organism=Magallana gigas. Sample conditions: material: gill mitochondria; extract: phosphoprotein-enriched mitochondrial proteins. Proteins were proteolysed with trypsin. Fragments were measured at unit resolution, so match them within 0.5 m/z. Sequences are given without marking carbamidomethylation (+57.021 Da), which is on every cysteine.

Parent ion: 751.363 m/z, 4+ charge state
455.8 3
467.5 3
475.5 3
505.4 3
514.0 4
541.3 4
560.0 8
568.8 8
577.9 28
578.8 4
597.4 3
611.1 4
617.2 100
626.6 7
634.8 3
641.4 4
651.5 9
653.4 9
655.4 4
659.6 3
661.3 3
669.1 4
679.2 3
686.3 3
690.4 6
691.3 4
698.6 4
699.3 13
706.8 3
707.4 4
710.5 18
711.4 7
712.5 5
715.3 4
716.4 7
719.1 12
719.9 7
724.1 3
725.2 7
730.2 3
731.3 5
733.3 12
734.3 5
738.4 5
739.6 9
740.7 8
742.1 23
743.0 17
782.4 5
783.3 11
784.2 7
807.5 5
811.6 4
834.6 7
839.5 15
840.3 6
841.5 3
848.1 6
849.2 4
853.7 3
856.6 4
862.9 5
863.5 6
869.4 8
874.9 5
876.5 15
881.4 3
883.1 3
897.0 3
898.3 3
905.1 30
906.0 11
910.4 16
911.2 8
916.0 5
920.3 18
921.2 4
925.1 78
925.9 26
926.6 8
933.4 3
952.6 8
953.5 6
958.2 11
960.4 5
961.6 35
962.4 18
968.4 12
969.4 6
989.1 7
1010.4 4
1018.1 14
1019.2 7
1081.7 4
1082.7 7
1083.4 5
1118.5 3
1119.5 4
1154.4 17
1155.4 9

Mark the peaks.
653.4 → y7
710.5 → y8 +G
839.5 → y9 +E
968.4 → y10 +E
1081.7 → y11 +L
783.3 → y17++
876.5 → y19++ +GE
925.1 → y20++ +P
617.2 → y20+++
920.3 → y29+++
1154.4 → b11
577.9 → b11++
905.1 → b19++
961.6 → b20++ +L
1018.1 → b21++ +L
910.4 → b28+++
711.4 → y8 isotope
840.3 → y9 isotope
969.4 → y10 isotope
1155.4 → b11 isotope

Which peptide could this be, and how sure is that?
1. MLGNHDKTEGAPGEGGDAALLEEGGALHGAK: 99%